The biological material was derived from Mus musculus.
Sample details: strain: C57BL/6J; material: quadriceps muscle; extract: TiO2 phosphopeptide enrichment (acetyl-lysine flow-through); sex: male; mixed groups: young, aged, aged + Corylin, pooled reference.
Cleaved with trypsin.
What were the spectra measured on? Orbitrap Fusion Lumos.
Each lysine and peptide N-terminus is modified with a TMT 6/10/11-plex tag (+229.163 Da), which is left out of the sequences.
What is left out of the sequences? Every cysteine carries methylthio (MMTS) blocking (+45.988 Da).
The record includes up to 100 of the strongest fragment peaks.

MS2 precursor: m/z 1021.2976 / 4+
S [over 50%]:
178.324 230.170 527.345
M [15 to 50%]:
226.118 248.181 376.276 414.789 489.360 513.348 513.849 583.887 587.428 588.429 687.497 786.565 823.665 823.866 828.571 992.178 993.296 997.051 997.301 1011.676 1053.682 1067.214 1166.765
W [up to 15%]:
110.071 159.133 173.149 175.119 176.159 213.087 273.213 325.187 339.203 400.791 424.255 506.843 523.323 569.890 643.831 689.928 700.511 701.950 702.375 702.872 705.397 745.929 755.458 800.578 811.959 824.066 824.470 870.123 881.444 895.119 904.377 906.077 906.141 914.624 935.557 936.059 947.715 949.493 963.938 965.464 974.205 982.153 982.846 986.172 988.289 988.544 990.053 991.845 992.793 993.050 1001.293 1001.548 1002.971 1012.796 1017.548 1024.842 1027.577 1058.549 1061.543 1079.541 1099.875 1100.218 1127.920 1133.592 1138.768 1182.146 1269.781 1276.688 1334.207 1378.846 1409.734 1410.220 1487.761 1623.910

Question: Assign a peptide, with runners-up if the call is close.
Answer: {"KIQPQLPDEDGNHS(+79.97)DKEDEQPQVVVLK": 0.99}

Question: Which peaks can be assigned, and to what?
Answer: 376.28: y1, 489.36: y2, 588.43: y3, 687.50: y4, 786.57: y5, 914.62: y6, 1011.68: y7, 935.56: y12(2+), 587.43: b1, 700.51: b2, 828.57: b3, 414.79: b3(2+), 1053.68: b5, 527.35: b5(2+), 1166.77: b6, 583.89: b6(2+), 1378.85: b8, 689.93: b8(2+), 811.96: b10(2+), 1027.58: y14-H3PO4(2+), 745.93: b9-NH3(2+), 800.58: a3, 1138.77: a6, 325.19: internal PQV, 339.20: internal IQP, 424.26: internal PQVV, 523.32: internal PQVVV, 110.07: immonium H, 230.17: whole tag, 936.06: y12(2+) iso1

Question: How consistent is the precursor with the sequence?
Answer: The m/z should be 1021.2959 in theory, so the error is +1.7 ppm.

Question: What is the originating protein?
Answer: Uncharacterized protein KIAA1143 homolog (Q8K039), residues 37 to 63.

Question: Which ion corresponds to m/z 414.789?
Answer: That's b3(2+) at m/z 414.789, in other words the first 3 residues (KIQ), charge 2+.

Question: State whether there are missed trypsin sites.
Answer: 2 (after K1 and K16).